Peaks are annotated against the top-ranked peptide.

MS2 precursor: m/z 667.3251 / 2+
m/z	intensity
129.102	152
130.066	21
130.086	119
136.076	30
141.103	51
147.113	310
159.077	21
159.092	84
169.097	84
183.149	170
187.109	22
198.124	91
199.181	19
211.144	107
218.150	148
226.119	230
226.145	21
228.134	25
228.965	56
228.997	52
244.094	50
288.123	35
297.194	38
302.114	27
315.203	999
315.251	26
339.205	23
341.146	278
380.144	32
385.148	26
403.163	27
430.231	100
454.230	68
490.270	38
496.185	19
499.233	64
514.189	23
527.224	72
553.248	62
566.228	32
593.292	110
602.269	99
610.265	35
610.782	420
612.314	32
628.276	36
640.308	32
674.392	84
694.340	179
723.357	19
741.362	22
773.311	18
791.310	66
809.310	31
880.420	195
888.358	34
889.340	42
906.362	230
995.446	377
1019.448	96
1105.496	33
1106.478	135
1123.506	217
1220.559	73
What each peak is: 147.113 y1; 218.150 y2; 315.203 y3; 430.231 y4; 593.292 y5; 694.340 y6; 880.420 y7; 995.446 y8; 1123.506 y9; 1220.559 y10; 610.782 y10++; 211.144 b2; 339.205 b3; 454.230 b4; 640.308 b5; 741.362 b6; 1019.448 b8; 129.102 y1-H2O; 130.086 y1-NH3; 297.194 y3-H2O; 1105.496 y9-H2O; 1106.478 y9-NH3; 553.248 y9-H2O++; 602.269 y10-NH3++; 183.149 a2; 612.314 a5; 141.103 PA-CO internal; 169.097 PA internal; 198.124 PQ-CO internal; 226.119 PQ internal; 244.094 QD internal; 302.114 DW internal; 341.146 PQD internal; 380.144 TYD internal; 385.148 DWT-H2O internal; 403.163 DWT internal; 527.224 PQDW internal; 566.228 DWTY internal; 628.276 PQDWT internal; 136.076 imm. Y; 159.092 imm. W
Peptide call: LPQDWTYDPAK 99%
Monoisotopic mass: 1332.6350 Da
Precursor error: +0.5 ppm
Matched intensity: 85%
Measured neutral mass: 1332.636 Da

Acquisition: The proteins underwent trypsin digestion. The mass spectrometer used was Orbitrap Exploris 480, with HCD as the fragmentation method.